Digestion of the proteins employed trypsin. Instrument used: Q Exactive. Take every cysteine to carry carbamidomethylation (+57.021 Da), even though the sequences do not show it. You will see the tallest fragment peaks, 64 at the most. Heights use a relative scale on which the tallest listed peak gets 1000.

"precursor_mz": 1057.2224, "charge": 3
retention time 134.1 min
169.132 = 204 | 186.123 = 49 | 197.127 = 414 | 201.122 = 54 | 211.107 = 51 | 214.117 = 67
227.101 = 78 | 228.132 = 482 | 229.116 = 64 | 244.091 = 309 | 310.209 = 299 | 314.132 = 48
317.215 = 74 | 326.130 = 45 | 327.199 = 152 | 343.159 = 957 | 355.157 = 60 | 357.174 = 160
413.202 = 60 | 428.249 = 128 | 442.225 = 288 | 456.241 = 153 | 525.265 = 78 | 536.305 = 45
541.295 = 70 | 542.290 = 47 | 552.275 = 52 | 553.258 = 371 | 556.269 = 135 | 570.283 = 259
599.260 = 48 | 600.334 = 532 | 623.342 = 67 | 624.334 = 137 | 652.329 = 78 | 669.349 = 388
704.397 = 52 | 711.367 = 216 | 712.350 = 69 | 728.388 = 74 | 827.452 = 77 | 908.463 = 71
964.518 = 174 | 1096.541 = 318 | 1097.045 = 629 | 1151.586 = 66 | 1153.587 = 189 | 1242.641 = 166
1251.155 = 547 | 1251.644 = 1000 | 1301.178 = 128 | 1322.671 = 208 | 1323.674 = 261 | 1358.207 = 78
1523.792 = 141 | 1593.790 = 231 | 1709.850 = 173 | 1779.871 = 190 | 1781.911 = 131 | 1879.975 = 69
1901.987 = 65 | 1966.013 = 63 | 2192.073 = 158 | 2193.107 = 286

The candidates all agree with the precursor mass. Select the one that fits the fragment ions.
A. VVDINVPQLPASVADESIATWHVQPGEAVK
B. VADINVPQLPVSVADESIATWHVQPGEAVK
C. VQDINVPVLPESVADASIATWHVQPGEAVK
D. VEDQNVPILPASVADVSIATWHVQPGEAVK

Best fit: C
Ion types: b and y; matched: 10 for A, 7 for B, 17 for C and 8 for D.

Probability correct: 0.99
Labelled peaks: int VP-CO 169.132 | int NV-CO 186.123 | int VP 197.127 | int SI 201.122 | b2-NH3 211.107 | int NV 214.117 | int PE 227.101 | b2 228.132 | int DI 229.116 | int QD 244.091 | int PVL 310.209 | int PES 314.132 | y3 317.215 | b3-NH3 326.130 | int INV 327.199 | b3 343.159 | int PGEA 355.157 | int QDI 357.174 | int PESV 413.202 | y4-H2O 428.249 | int DINV 442.225 | b4 456.241 | int PVLPE 536.305 | a5 542.290 | b5-H2O 552.275 | b5-NH3 553.258 | b5 570.283 | int PESVAD 599.260 | y6 600.334 | b6-NH3 652.329 | b6 669.349 | y7-NH3 711.367 | y7 728.388 | y8 827.452 | y9 964.518 | y21++ 1096.541 | y21++ isotope 1097.045 | y24-NH3++ 1242.641 | y24++ 1251.155 | y11 1251.644 | y12 1322.671 | y12 isotope 1323.674 | y17 1779.871 | b19-NH3 1901.987 | y19 1966.013 | y21 2192.073